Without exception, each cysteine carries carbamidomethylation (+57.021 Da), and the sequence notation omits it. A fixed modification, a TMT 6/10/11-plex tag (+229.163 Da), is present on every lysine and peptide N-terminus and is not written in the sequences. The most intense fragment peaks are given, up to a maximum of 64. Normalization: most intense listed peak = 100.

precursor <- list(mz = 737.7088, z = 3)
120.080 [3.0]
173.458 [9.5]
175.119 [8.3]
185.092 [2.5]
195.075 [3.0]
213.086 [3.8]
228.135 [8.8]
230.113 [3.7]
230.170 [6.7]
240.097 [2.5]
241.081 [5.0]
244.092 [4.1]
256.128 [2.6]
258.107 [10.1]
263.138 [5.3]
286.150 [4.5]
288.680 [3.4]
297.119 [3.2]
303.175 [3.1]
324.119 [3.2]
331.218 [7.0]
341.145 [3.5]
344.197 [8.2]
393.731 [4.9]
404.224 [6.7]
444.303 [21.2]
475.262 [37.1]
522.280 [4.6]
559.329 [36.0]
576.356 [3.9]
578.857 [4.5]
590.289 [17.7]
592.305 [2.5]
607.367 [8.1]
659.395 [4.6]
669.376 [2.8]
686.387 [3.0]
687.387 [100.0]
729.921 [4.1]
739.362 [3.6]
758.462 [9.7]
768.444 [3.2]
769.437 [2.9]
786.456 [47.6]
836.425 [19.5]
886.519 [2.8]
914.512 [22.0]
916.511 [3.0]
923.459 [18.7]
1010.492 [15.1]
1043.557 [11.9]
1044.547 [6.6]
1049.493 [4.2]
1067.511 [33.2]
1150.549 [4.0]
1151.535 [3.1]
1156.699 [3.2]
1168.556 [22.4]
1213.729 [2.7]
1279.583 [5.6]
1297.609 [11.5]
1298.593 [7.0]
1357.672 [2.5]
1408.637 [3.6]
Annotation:
175.119 → y1 +R
303.175 → y2 +Q
404.224 → y3 +T
475.262 → y4 +A
590.289 → y5 +D
836.425 → y7 +VF
923.459 → y8 +S
1010.492 → y9 +S
1067.511 → y10 +G
1168.556 → y11 +T
1297.609 → y12 +E
331.218 → b1 +T
444.303 → b2 +I
559.329 → b3 +N[+0.9840]
687.387 → b4 +Q
786.456 → b5 +V
914.512 → b6 +Q
1043.557 → b7 +E
286.150 → y2-NH3
1049.493 → y10-H2O
1150.549 → y11-H2O
1151.535 → y11-NH3
1279.583 → y12-H2O
1408.637 → y13-NH3
669.376 → b4-H2O
768.444 → b5-H2O
1357.672 → b11-H2O
659.395 → a4
758.462 → a5
886.519 → a6
228.135 → internal QV
230.113 → internal TQ
240.097 → internal QE-H2O
244.092 → internal N[+0.9840]Q
258.107 → internal QE
120.080 → F immonium
230.170 → whole tag
Suggested sequence: TIN[+0.9840]QVQETGSSVFDATQR
P(correct): 0.99
PTMs: deamidation on N3
Elemental formula: C90[13C]4H152N25[15N]O35

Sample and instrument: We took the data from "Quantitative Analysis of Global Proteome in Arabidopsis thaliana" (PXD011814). The sample analysed here came from Arabidopsis thaliana. Sample details: material: seedling. Protease for the digest: trypsin. Instrument and fragmentation method: Q Exactive, HCD.